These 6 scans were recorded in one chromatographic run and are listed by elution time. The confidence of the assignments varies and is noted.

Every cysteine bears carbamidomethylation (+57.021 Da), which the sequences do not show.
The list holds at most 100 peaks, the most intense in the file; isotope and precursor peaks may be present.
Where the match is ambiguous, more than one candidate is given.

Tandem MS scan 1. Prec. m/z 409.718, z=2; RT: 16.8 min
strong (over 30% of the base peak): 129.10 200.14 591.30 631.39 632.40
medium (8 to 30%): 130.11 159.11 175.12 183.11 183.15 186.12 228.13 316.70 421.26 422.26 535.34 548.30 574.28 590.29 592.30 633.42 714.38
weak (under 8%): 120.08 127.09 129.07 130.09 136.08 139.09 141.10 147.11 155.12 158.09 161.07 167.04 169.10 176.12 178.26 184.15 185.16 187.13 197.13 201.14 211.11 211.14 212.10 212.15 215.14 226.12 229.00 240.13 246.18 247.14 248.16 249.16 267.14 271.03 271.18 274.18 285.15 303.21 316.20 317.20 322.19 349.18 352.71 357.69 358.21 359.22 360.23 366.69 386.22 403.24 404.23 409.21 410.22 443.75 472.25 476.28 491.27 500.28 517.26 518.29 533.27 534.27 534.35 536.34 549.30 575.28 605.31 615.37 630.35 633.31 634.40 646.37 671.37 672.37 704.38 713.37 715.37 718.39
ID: NLGMGK[+43.0058]R - likely, 75%
Precursor neutral mass: 817.421 Da
Matched peaks:
ion	m/z
y1	175.12
y3	403.24
y5	591.30
y6	704.38
b2	228.13
b3	285.15
y1-NH3	158.09
y4-NH3	517.26
y5-NH3	574.28
b2-NH3	211.11
b3-H2O	267.14
a2	200.14
y1 isotope	176.12
a2 isotope	201.14
y5-NH3 isotope	575.28
y5 isotope	592.30

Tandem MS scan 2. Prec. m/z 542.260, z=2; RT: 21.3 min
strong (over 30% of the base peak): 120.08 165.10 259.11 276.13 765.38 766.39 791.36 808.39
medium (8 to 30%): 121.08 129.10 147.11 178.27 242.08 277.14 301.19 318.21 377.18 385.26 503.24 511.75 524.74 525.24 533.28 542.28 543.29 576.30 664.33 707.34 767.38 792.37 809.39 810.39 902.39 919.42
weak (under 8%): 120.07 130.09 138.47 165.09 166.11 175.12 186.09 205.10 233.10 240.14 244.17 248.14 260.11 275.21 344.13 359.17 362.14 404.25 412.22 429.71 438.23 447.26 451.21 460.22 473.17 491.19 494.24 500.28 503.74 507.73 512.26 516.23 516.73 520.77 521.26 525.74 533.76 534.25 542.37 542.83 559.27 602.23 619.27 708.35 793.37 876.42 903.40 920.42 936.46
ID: FQTMEEK[+43.0058]K - probable, 90%
Theoretical neutral mass: 1082.5066 Da; Precursor neutral mass: 1082.505 Da
Matched peaks:
ion	m/z
y1	147.11
y2	318.21
y3	447.26
y4	576.30
y5	707.34
y6	808.39
b2	276.13
b3	377.18
y1-H2O	129.10
y1-NH3	130.09
y2-NH3	301.19
y4-NH3	559.27
y6-NH3	791.36
y7-NH3	919.42
b2-NH3	259.11
b3-H2O	359.17
a2	248.14
internal TM-CO	205.10
internal TM	233.10
internal TME-H2O	344.13
internal TME	362.14
immonium F	120.08
immonium F isotope	121.08
b2-NH3 isotope	260.11
b2 isotope	277.14
y5 isotope	708.35
y6-NH3 isotope	792.37
y6-NH3 2nd isotope	793.37
y6 isotope	809.39
y6 2nd isotope	810.39
y7-NH3 isotope	920.42

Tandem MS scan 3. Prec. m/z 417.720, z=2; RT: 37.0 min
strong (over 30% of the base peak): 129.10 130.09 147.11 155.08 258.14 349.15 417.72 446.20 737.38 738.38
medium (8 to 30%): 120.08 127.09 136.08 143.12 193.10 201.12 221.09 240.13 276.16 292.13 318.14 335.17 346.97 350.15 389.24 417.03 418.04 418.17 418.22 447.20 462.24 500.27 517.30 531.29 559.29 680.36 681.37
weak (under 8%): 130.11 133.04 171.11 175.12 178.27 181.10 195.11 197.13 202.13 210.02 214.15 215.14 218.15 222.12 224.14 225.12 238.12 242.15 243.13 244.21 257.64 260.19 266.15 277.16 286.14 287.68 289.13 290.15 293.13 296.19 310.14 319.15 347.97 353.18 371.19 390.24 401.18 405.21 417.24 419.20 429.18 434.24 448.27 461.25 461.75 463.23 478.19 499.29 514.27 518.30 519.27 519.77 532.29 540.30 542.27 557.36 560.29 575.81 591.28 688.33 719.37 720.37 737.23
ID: PGYQIEK - confident, 99%
Theoretical neutral mass: 833.4283 Da; Precursor neutral mass: 833.425 Da; Cleavage: one end was not made by the enzyme
Matched peaks:
ion	m/z
y1	147.11
y2	276.16
y3	389.24
y4	517.30
y5	680.36
y6	737.38
b2	155.08
b3	318.14
b4	446.20
b5	559.29
b6	688.33
y1-H2O	129.10
y1-NH3	130.09
y2-H2O	258.14
y4-H2O	499.29
y4-NH3	500.27
y6-H2O	719.37
b4-NH3	429.18
b5-NH3	542.27
a2	127.09
a3	290.15
a5	531.29
p 2+	417.72
internal GY-CO	193.10
internal QI-CO	214.15
internal IE-CO	215.14
internal GY	221.09
internal IE-H2O	225.12
internal QI	242.15
internal IE	243.13
internal YQ	292.13
internal GYQ	349.15
internal QIE-H2O	353.18
internal QIE	371.19
internal YQI	405.21
internal GYQI	462.24
immonium Y	136.08
y1-H2O isotope	130.11
y2 isotope	277.16
internal YQ isotope	293.13
b3 isotope	319.15
internal GYQ isotope	350.15
y3 isotope	390.24
p 2+ isotope	418.22
b4 isotope	447.20
y4 isotope	518.30
a5 isotope	532.29
b5 isotope	560.29
y5 isotope	681.37
y6 isotope	738.38

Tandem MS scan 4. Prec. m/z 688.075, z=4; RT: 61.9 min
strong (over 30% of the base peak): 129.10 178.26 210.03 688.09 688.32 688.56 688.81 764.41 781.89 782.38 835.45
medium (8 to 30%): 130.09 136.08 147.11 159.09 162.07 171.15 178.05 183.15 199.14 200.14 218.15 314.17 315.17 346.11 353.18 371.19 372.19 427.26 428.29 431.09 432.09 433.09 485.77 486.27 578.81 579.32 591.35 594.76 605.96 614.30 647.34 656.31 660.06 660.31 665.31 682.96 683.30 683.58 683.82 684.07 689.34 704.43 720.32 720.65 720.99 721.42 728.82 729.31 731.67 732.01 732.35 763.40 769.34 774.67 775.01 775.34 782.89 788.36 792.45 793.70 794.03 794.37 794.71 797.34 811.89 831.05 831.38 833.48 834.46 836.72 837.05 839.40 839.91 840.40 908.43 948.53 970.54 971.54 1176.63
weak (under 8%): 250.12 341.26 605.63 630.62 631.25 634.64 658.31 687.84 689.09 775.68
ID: unassigned
Precursor neutral mass: 2748.271 Da

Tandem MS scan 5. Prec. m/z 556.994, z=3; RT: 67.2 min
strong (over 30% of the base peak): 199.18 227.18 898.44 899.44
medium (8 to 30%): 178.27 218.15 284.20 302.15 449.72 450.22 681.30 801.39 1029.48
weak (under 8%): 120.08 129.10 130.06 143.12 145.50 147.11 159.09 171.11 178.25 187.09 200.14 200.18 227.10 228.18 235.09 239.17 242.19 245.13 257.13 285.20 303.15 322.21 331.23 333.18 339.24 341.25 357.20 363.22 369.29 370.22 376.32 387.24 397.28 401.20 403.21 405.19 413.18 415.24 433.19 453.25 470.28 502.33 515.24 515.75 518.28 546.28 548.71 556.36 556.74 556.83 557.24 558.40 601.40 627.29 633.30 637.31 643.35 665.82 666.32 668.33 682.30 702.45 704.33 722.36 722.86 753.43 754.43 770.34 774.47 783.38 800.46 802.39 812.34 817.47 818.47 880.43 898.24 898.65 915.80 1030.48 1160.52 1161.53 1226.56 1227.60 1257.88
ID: LKVPEWVDTVK[+43.0058]LAK - possible, 40%
Precursor neutral mass: 1667.960 Da
Matched peaks:
ion	m/z
y1	147.11
y2	218.15
y3	331.23
y4	502.33
y5	601.40
y6	702.45
y7	817.47
b2	242.19
b3	341.25
b6	753.43
y1-H2O	129.10
y2-H2O	200.14
y7-NH3	800.46
immonium W	159.09
b6 isotope	754.43
y7 isotope	818.47

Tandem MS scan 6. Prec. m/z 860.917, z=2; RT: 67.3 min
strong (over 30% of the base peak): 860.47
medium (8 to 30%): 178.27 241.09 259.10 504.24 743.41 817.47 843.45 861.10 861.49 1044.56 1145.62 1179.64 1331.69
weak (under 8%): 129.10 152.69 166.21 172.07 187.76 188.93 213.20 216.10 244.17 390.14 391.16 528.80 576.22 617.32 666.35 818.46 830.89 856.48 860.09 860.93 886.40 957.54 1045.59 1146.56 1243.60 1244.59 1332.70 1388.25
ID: [+43.0058]-QSMWTSTISSHLATK - probable, 90%
Theoretical neutral mass: 1719.8250 Da; Precursor neutral mass: 1719.819 Da
Matched peaks:
ion	m/z
y7	743.41
y8	856.48
y9	957.54
y10	1044.56
y11	1145.62
y12	1331.69
y12 2+	666.35
b1	172.07
b2	259.10
b3	390.14
b4	576.22
y1-H2O	129.10
b2-H2O	241.09
y12 isotope	1332.70

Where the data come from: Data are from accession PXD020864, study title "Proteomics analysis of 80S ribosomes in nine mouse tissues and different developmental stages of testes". The sample originates from Mus musculus. Sample conditions: material: liver; time: adult; extract: 80S ribosome (monosome) proteins. Cleaved with trypsin. Recorded with HCD fragmentation (instrument: Orbitrap Fusion Lumos).